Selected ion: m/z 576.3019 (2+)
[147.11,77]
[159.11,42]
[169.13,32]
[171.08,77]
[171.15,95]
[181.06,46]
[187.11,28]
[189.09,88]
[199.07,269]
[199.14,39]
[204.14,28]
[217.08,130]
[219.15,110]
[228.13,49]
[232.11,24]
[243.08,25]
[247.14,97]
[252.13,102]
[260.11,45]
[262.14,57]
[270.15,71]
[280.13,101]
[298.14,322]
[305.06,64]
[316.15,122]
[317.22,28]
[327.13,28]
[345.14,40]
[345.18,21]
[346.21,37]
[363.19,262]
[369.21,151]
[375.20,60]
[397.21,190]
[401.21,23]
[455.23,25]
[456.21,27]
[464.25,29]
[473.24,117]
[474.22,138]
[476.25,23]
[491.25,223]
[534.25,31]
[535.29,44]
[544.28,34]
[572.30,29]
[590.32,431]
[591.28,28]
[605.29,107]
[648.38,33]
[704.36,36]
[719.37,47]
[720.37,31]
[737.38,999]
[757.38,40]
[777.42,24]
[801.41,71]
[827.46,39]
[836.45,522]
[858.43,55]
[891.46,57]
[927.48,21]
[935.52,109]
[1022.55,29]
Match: ESVVFVQTDK
Match probability: 99%
Not ruled out: none
Modifications: none
Molecular formula: C51H82N12O18
Calculated monoisotopic mass: 1150.5870 Da
Residues whose order the peaks leave open: none
Identified fragments:
147.11: y1
159.11: int(SV-CO)
171.15: int(VV-CO)
187.11: int(SV)
189.09: a2
199.07: b2-H2O
199.14: int(VV)
217.08: b2
219.15: int(VF-CO)
228.13: int(VQ)
247.14: int(VF)
262.14: y2
298.14: b3-H2O
316.15: b3
327.13: int(QTD-H2O)
345.14: int(QTD)
345.18: y3-H2O
346.21: int(VVF)
363.19: y3
375.20: int(FVQ)
397.21: b4-H2O
473.24: y4-H2O
474.22: y4-NH3
476.25: int(FVQT)
491.25: y4
544.28: b5-H2O
572.30: y5-H2O
590.32: y5
719.37: y6-H2O
737.38: y6
836.45: y7
935.52: y8
1022.55: y9

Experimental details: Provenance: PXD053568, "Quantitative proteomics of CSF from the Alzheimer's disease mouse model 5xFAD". The material is from Mus musculus. The sample: material: cerebrospinal fluid. Digest: trypsin. Acquisition: HCD on Q Exactive HF.